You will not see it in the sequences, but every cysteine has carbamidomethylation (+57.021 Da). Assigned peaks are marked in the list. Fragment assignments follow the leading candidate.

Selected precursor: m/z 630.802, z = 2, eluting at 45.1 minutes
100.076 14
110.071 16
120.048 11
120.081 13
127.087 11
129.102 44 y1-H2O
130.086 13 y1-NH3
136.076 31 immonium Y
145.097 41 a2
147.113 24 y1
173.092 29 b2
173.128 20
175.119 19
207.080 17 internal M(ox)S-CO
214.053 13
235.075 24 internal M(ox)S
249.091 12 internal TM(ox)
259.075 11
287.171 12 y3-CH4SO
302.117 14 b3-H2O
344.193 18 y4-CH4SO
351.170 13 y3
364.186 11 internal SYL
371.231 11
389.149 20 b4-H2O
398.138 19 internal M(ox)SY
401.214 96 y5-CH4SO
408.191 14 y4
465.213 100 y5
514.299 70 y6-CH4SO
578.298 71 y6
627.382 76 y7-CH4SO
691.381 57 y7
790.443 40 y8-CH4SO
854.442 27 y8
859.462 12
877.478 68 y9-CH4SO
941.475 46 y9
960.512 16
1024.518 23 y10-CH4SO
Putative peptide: ATM(ox)SYLLGGGM(ox)K
Probability: 99%
Formula: C53H89N13O18S2 | Calculated mass: 1259.5890 Da | Intensity explained: 86% | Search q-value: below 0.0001 | From protein: Tetratricopeptide repeat protein 19, mitochondrial (TTC19, Q6DKK2) | Organism: Homo sapiens | Precursor neutral mass: 1259.589 Da | Order taken from the database: A1-T2, G10-M11

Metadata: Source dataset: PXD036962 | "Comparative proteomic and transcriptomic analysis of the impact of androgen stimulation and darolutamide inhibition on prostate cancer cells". Species of origin: Homo sapiens. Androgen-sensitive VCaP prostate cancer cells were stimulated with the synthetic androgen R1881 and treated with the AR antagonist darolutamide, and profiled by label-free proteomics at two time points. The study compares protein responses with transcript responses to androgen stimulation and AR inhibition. Recorded for this sample: strain: VCaP; material: prostate cancer cell line. The digestion used trypsin. The peptide ions were fragmented by HCD; the mass spectrometer was Q Exactive Plus.